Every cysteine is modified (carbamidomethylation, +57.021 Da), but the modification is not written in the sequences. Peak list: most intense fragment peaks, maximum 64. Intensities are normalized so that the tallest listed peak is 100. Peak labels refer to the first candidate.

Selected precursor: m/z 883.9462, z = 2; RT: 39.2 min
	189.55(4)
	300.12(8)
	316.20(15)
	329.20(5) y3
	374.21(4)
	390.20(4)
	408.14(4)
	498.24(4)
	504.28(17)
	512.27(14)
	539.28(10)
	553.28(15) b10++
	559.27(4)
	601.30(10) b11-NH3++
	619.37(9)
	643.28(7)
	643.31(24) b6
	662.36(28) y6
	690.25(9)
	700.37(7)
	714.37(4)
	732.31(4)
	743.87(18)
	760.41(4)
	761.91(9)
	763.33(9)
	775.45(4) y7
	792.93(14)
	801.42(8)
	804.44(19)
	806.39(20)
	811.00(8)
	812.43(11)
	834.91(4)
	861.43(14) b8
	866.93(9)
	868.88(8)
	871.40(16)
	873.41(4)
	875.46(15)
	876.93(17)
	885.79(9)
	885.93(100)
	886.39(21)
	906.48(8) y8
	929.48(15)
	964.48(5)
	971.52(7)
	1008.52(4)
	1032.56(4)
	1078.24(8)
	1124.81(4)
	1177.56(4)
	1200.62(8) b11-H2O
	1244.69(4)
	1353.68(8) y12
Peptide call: GVKENDFAMILGYPGR
Confidence: 0.90
Calculated monoisotopic mass: 1765.8821 Da
Precursor error: -2.4 ppm
Intensity explained: 20%
Cleavages seen: 6 of 15
Stretches of unproven order: G1-E4, N5-D6, F7-A8, L11-Y13, P14-R16

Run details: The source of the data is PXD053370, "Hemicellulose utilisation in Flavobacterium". The sample was taken from Flavobacterium sp. F52. The sample: strain: DSM2064 (UW101); material: whole cells; medium: minimal A medium with glucose. The protein sample was treated with trypsin for digestion. Acquisition instrument: Orbitrap Fusion.